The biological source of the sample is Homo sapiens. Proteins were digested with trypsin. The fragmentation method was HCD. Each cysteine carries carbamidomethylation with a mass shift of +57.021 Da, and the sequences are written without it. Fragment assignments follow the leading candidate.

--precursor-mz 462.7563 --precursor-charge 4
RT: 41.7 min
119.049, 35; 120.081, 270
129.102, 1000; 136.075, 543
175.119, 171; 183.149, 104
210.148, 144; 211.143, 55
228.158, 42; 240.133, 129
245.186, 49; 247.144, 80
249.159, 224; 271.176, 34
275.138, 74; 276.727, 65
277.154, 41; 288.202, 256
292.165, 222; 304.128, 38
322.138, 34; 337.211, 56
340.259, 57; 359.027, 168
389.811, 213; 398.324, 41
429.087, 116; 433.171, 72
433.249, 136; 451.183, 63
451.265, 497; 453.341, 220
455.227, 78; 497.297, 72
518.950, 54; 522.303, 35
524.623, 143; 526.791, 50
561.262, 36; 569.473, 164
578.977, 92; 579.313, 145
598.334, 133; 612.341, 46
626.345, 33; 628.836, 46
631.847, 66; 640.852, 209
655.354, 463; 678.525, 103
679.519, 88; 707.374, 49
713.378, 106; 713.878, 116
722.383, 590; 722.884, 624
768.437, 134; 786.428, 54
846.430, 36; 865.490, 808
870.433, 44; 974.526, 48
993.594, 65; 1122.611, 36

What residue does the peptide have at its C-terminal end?
The residue is arginine (R).

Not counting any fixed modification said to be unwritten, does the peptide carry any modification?
No reportable modification.

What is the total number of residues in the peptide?
A total of 15 residues.

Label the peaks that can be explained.
imm. F	120.08
imm. Y	136.08
y1+	175.12
int(PL-CO)	183.15
int(PL)	211.14
a2+	249.16
y2-NH3+	271.18
b2+	277.15
y2+	288.20
int(YK)	292.17
int(YGT-H2O)	304.13
int(YGT)	322.14
y7++	433.25
int(YGTE)	451.18
y3+	451.27
int(YKY)	455.23
y8++	497.30
y13+++	524.62
y14+++	578.98
y14+++ M+1	579.31
y4+	598.33
y10++	612.34
y11-H2O++	631.85
y11++	640.85
y5+	655.35
y12-H2O++	713.38
y12-H2O++ M+1	713.88
y12++	722.38
y12++ M+1	722.88
y6+	768.44
y13++	786.43
y7+	865.49
y8+	993.59

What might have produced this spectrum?
LYKYGTEKPLGFYIR
P(correct): 99%
Could also be: nothing close

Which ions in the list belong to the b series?
b2.